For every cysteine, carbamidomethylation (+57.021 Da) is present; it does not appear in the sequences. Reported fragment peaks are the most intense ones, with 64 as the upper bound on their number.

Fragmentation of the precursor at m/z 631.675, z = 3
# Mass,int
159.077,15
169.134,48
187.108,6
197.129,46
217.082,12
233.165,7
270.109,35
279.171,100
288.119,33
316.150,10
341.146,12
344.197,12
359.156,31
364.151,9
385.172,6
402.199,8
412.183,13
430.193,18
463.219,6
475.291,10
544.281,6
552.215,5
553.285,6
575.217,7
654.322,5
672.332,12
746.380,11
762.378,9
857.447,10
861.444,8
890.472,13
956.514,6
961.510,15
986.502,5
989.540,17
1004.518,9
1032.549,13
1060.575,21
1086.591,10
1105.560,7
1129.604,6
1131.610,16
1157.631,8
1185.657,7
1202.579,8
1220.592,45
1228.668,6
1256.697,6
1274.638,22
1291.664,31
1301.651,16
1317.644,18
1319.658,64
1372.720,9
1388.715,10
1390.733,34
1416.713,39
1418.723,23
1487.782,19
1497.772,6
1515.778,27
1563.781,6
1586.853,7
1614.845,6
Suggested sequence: ASEAAKNGKFTDVVPVFL
Confidence: 99%
Elemental formula: C87H137N21O26 | Matched intensity: 71% | Cleavages seen: 13 of 17 | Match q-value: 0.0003 | Precursor neutral mass: 1892.003 Da | Stretches of unproven order: A1-S2, K6-N7, G8-K9, F17-L18
Fragment matches:
b2: 159.077
int VP-28: 169.134
int VP: 197.129
int SE: 217.082
b3-18: 270.109
y2: 279.171
b3: 288.119
int TDV: 316.150
b4-18: 341.146
int PVF: 344.197
b4: 359.156
int FTD: 364.151
a5: 402.199
b5-18: 412.183
b5: 430.193
int FTDV: 463.219
y4: 475.291
b11-18(2+): 544.281
b11(2+): 553.285
b7-18: 654.322
b7: 672.332
b9: 857.447
b10-18: 986.502
b10: 1004.518
b11: 1105.560
b12-18: 1202.579
b12: 1220.592
a13: 1291.664
b13-18: 1301.651
b13: 1319.658
a14: 1390.733
b14: 1418.723
a15: 1487.782
b15-18: 1497.772
b15: 1515.778
a16: 1586.853
b16: 1614.845

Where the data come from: Material from Caenorhabditis elegans was analysed. Sample details: strain: syp-4::ha(ie29); gfp::cosa-1(meIs8); genotype: HA-tagged SYP-4, GFP-tagged COSA-1; material: meiotic nuclei from germline; time: young adult (48 hours after L1); medium: peptone-enriched nematode growth medium with E. coli OP50; treatment: bait: anti-HA antibody (SYP-4::HA); extract: anti-HA immunoprecipitation, in-gel digestion. Protein digestion was performed with chymotrypsin.